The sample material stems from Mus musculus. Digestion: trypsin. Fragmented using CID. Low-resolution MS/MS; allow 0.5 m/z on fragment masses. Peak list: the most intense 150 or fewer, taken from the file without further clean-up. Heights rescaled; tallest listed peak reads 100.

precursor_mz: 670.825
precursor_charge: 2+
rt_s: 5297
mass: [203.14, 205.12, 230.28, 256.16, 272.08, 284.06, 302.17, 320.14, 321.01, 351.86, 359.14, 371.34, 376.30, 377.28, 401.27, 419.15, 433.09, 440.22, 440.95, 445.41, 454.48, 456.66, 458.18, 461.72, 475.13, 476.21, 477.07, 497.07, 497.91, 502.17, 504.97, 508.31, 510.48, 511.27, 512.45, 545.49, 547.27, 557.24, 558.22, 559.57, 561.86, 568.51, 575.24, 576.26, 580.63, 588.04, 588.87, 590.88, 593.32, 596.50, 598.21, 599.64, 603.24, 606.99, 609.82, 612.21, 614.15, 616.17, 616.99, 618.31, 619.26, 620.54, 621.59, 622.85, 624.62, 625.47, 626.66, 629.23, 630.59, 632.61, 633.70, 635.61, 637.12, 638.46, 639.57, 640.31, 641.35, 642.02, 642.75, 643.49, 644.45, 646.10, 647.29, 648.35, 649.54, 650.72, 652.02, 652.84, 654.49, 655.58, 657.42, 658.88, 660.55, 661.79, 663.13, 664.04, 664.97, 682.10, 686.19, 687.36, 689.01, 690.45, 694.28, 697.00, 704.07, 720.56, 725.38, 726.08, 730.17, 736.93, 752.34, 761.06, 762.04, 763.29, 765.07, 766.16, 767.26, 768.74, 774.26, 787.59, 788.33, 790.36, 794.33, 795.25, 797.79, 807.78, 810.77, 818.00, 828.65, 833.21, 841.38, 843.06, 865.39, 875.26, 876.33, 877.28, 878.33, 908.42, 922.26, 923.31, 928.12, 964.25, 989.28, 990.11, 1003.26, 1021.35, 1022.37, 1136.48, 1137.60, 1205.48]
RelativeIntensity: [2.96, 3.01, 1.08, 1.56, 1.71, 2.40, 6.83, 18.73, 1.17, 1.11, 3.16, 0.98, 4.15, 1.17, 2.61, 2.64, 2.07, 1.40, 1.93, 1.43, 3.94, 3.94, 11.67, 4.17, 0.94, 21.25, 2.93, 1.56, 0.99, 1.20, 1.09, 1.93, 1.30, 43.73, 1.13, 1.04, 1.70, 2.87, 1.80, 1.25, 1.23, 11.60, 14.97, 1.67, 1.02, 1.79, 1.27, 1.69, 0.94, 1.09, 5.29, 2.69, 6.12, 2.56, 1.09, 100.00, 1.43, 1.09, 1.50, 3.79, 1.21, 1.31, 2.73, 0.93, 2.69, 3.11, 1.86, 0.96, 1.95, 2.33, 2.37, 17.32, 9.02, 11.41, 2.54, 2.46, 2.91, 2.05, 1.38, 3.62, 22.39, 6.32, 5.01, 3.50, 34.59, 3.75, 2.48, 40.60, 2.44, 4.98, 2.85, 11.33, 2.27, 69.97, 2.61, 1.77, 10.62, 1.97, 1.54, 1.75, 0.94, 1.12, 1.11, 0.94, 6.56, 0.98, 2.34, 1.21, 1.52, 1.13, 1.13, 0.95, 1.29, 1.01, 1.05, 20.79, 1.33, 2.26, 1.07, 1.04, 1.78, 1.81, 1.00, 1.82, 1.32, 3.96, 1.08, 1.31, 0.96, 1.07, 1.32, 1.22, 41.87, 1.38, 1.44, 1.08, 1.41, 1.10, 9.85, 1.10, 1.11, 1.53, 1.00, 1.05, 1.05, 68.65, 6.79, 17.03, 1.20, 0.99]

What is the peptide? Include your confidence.
(+229.16)-DYEEVGVDSV
Assignment confidence: 99%
Not ruled out: -

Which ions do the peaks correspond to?
y2 205.12
y3-18 302.17
y3 320.14
y4 419.15
y5-18 458.18
y5 476.21
y5 isotope 477.07
y6-18 557.24
y6 575.24
y6 isotope 576.26
b3 637.12
precursor-18^2 661.79
b4 766.16
b4 isotope 767.26
b5 865.39
b6 922.26
b6 isotope 923.31
b7 1021.35
b7 isotope 1022.37
b8 1136.48
b8 isotope 1137.60